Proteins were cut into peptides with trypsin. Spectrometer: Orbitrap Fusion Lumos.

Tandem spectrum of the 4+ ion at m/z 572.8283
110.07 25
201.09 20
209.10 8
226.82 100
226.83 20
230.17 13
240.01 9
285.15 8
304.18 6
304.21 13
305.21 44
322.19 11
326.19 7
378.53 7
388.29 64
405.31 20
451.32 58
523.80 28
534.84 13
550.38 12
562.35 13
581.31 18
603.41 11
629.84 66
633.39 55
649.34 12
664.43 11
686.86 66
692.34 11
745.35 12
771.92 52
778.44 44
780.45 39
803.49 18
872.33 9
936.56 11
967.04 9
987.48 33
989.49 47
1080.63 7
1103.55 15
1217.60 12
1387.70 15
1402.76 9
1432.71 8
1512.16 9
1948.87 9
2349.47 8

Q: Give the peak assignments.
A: b2 (201.09), int(GIN) (285.15), y2^2 (304.21), intact tag (305.21), y5^2 (523.80), y6^2 (581.31), int(K[TMTpro]LG) (603.41), y7^2 (629.84), b3 (633.39), y8^2 (686.86), y10^2 (771.92), b5 (803.49)

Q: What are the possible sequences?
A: AEK[TMTpro]LGINPDFYEK[TMTpro]R
Posterior probability: 99%

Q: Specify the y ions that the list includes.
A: y2, y5, y6, y7, y8 and y10.